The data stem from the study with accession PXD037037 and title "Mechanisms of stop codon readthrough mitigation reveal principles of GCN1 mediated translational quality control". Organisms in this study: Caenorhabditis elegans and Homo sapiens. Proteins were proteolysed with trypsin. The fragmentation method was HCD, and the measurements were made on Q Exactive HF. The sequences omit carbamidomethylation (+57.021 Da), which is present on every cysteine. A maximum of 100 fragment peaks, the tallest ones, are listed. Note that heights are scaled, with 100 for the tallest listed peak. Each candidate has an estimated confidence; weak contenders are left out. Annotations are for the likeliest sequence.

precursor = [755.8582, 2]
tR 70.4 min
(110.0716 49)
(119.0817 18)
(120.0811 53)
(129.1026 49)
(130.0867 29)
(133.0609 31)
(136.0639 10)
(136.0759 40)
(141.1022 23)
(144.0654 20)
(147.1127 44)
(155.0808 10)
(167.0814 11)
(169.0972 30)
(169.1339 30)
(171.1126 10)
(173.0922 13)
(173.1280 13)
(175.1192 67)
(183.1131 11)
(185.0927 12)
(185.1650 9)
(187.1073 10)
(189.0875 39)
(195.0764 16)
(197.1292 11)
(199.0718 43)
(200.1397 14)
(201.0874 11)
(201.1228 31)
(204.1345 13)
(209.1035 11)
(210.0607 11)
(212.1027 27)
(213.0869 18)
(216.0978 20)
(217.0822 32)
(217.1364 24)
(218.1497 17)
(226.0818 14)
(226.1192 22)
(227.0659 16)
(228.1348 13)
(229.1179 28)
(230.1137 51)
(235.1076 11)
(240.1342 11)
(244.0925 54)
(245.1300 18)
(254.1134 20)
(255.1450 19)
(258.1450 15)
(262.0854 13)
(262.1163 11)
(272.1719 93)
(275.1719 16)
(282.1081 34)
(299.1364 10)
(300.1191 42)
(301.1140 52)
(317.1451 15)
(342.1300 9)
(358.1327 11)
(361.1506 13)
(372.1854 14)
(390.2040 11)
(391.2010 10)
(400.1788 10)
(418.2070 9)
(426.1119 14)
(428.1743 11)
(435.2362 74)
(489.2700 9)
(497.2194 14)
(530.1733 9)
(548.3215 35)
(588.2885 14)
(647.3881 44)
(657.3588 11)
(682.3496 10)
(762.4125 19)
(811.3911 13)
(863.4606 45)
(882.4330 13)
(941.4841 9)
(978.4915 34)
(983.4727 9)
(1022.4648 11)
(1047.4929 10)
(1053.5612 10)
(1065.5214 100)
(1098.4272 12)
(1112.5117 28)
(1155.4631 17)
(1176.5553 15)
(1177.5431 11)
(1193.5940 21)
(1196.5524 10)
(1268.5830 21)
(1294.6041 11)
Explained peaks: 175.1192: y(1); 272.1719: y(2); 435.2362: y(3); 548.3215: y(4); 647.3881: y(5); 762.4125: y(6); 863.4606: y(7); 978.4915: y(8); 1065.5214: y(9); 217.0822: b(2); 255.1450: y(2)-NH3; 418.2070: y(3)-NH3; 1176.5553: y(10)-NH3; 588.2885: y(10)-H2O++; 199.0718: b(2)-H2O; 300.1191: b(3)-H2O; 428.1743: b(4)-H2O; 189.0875: a(2); 299.1364: TQS-H2O internal; 317.1451: TQS internal; 136.0759: immonium Y
What it could be:
* DTTQSDTDVIYPR, 0.99
Modified residues: none
Backbone bonds with an ion: 10 of 12
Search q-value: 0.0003
Protein match: Uncharacterized protein M01A8.1 (M01A8.1, P34530)
Order not shown by the fragments: D1-T2, T3-Q4